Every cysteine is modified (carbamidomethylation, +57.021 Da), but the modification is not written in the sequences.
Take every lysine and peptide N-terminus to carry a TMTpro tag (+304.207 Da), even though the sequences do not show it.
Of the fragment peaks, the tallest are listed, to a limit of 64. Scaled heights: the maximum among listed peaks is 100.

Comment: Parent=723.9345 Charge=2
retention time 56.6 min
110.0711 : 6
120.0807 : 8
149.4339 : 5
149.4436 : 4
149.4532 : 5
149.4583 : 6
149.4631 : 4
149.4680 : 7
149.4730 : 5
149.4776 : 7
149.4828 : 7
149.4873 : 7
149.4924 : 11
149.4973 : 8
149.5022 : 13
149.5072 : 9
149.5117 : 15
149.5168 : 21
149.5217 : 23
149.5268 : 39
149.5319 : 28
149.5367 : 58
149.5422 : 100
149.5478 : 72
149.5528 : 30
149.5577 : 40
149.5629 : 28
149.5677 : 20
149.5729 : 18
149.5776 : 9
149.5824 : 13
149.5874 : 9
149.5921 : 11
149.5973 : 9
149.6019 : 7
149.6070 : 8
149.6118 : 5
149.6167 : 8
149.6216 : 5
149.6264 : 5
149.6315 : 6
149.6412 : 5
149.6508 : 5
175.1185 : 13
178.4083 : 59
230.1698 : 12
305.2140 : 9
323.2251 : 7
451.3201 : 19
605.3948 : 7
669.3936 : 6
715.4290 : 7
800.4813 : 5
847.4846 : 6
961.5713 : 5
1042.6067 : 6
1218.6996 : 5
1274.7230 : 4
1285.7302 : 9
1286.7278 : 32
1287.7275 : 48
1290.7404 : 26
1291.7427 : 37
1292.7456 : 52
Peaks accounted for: y1 +R at 175.1185 | b5 at 847.4846 | p-NH3 2+ at 715.4290 | whole tag at 305.2140
Leading candidate: TLEQALQLAR
Assignment confidence: 60%
Precursor neutral mass: 1445.854 Da

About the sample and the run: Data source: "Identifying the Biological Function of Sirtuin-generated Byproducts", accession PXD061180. The sample is from Homo sapiens. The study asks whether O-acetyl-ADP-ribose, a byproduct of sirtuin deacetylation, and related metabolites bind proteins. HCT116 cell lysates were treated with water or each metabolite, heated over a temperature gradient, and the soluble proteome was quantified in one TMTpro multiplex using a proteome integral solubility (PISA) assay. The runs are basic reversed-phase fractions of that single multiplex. Recorded for this sample: strain: HCT116; material: cell lysate; extract: soluble fraction after 48-58 °C heat gradient; multiplexed treatments: water control, O-acetyl-ADP-ribose, ADP-ribose, nicotinamide, NAD, AMP (1 mM each). Protein cleavage by trypsin. Spectra from Orbitrap Fusion Lumos, fragmentation method HCD.